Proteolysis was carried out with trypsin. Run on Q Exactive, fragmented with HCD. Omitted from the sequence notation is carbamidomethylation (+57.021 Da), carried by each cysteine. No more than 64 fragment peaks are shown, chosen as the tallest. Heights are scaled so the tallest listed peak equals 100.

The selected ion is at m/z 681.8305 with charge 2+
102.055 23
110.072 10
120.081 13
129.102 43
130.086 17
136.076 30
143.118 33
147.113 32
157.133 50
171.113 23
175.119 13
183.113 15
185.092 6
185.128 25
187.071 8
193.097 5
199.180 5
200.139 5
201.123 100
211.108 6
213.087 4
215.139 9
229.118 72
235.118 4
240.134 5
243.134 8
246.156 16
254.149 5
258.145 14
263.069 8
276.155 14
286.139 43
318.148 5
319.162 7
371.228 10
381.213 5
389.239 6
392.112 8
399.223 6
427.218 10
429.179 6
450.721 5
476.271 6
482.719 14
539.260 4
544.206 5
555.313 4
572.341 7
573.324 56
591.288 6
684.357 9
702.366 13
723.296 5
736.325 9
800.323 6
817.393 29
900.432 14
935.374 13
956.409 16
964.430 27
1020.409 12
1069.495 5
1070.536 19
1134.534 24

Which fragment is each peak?
y1 at 147.113; y2 at 276.155; y3 at 389.239; y4 at 476.271; y5 at 573.324; y6 at 702.366; y7 at 817.393; y8 at 964.430; y8^2 at 482.719; y9^2 at 539.260; y10 at 1134.534; b2 at 229.118; b3 at 286.139; b4 at 399.223; y1-H2O at 129.102; y1-NH3 at 130.086; y3-H2O at 371.228; y5-H2O at 555.313; y6-H2O at 684.357; y8-CH4SO at 900.432; y8-CH4SO^2 at 450.721; y10-CH4SO at 1070.536; b2-H2O at 211.108; b4-H2O at 381.213; b9-H2O at 956.409; b10-H2O at 1069.495; a2 at 201.123; a3 at 258.145; internal-GL-CO at 143.118; internal-GL at 171.113; internal-PS at 185.092; internal-EG at 187.071; internal-LE-CO at 215.139; internal-LE at 243.134; internal-M[Oxidation]D at 263.069; internal-GLM[Oxidation] at 318.148; internal-M[Oxidation]DE at 392.112; internal-EPSL at 427.218; E immonium at 102.055

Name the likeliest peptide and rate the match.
{"VEGLM[Oxidation]DEPSLEK": "99%"}